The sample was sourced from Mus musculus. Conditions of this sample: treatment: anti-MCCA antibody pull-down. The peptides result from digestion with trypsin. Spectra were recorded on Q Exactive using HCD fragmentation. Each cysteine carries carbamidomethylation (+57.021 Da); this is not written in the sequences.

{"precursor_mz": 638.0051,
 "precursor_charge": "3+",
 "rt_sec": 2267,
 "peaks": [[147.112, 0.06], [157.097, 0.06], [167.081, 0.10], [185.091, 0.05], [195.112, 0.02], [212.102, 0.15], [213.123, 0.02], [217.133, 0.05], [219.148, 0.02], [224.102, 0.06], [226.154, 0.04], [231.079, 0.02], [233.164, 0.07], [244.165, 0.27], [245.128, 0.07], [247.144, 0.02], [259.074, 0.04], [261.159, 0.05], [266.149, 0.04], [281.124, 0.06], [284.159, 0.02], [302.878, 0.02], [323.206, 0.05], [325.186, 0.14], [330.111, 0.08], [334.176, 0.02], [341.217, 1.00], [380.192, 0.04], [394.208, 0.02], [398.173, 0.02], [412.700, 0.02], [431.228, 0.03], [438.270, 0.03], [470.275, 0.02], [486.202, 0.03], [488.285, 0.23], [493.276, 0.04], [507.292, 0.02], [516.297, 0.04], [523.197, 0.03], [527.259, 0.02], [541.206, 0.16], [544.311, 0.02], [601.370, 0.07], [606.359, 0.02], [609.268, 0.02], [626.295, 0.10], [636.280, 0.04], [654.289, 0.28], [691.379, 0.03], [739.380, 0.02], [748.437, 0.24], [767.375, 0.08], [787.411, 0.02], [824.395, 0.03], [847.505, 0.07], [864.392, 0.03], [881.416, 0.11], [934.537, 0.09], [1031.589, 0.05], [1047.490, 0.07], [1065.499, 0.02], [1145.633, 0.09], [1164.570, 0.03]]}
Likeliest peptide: CPAPN[+0.9840]LLGGPSVFIFPPK, 0.35
Peak identities: 341.217 y3; 654.289 b6; 244.165 y2; 748.437 y6; 488.285 y4; 541.206 b5; 212.102 internal GGP; 325.186 internal LGGP; 881.416 b9; 626.295 a6; 167.081 internal PS-H2O; 1145.633 y11; 934.537 y8; 767.375 b7; 1047.490 b11-H2O; 847.505 y7; 233.164 internal FI-CO; 245.128 internal FP; 601.370 y5; 147.112 y1; 157.097 internal PS-CO; 323.206 y3-H2O; 261.159 internal FI; 1031.589 y9; 185.091 internal PS; 217.133 internal FP-CO; 636.280 b6-H2O; 226.154 y2-H2O; 516.297 y9++; 266.149 internal PAP; 824.395 b8; 864.392 b9-NH3; 523.197 b5-H2O; 691.379 internal PSVFIF; 431.228 internal PSVF; 1164.570 b12; 247.144 internal VF; 739.380 a7; 544.311 internal PSVFI; 284.159 internal PSV; 1065.499 b11; 507.292 y9-H2O++; 195.112 internal PP; 470.275 y4-H2O; 219.148 internal VF-CO; 334.176 internal SVF